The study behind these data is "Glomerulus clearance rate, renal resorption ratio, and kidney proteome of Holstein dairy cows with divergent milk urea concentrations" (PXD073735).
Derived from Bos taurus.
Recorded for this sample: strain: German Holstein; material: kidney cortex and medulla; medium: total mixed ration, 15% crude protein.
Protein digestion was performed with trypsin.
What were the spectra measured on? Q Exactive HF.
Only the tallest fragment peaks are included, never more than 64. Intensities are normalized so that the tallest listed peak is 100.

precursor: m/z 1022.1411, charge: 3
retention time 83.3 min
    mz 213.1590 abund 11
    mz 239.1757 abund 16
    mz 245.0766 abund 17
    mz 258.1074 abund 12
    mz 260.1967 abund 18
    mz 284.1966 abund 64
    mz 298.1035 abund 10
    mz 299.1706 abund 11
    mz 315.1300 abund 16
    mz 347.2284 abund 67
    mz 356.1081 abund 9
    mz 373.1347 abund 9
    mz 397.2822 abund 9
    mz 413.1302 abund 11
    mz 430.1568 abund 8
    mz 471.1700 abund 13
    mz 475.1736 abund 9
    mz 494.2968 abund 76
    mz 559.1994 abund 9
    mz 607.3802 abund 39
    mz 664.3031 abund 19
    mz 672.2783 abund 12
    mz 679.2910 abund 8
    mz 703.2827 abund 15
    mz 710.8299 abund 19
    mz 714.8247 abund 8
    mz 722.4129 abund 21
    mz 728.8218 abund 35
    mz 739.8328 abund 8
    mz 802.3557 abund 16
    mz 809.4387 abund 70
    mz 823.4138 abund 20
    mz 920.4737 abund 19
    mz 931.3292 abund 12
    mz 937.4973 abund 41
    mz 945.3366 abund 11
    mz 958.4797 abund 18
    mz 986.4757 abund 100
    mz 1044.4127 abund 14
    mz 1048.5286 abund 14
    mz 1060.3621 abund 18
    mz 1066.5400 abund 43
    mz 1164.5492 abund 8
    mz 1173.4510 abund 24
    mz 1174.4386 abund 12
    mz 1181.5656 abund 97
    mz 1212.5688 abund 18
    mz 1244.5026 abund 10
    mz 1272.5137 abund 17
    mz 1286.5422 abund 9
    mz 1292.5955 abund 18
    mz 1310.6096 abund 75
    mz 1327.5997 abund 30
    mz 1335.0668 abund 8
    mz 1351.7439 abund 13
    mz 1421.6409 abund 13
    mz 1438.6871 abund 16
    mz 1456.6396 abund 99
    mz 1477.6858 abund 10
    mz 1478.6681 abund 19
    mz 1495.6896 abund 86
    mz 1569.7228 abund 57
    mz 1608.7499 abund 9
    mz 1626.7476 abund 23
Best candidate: no confident match
Observed mass: 3063.401 Da